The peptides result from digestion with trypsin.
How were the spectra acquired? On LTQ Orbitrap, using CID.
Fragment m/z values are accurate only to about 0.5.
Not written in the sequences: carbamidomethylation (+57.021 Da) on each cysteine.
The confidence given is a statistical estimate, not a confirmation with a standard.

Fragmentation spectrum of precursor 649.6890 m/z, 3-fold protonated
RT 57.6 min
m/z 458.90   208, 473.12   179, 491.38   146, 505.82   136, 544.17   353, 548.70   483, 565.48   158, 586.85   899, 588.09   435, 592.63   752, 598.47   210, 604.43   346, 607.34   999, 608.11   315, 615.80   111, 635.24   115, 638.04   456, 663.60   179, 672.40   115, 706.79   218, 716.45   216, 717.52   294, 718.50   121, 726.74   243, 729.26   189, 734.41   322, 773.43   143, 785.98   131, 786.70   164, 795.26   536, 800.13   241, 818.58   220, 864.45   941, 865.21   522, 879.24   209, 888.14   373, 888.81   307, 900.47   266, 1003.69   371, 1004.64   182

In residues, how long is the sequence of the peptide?
18 residues.

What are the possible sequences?
* TAWHTHPLGQTLIVTSGK [secure, 99%]

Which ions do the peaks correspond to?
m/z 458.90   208 none, 473.12   179 none, 491.38   146 y5, 505.82   136 none, 544.17   353 none, 548.70   483 none, 565.48   158 b10²⁺, 586.85   899 none, 588.09   435 none, 592.63   752 y16³⁺, 598.47   210 y12-H2O²⁺, 604.43   346 y6, 607.34   999 y12²⁺, 608.11   315 none, 615.80   111 b11²⁺, 635.24   115 none, 638.04   456 none, 663.60   179 b12-H2O²⁺, 672.40   115 b12²⁺, 706.79   218 none, 716.45   216 b6-H2O, 717.52   294 y7, 718.50   121 y7 M+1, 726.74   243 y14²⁺, 729.26   189 b13²⁺, 734.41   322 b6, 773.43   143 none, 785.98   131 y15-H2O²⁺, 786.70   164 none, 795.26   536 y15²⁺, 800.13   241 none, 818.58   220 y8, 864.45   941 none, 865.21   522 none, 879.24   209 none, 888.14   373 y16²⁺, 888.81   307 none, 900.47   266 none, 1003.69   371 y10, 1004.64   182 y10 M+1

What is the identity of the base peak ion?
mz=607.34; ion=y12²⁺; description=the last 12 residues (PLGQTLIVTSGK), charge 2+

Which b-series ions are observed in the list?
b6, b10, b11, b12 and b13.

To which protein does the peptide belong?
Cupin domain-containing protein (E0H31_19540, A0A8G2IWV3, Rhizobium leguminosarum), residues 57 to 74 (not unique: other genes encoding it, 1).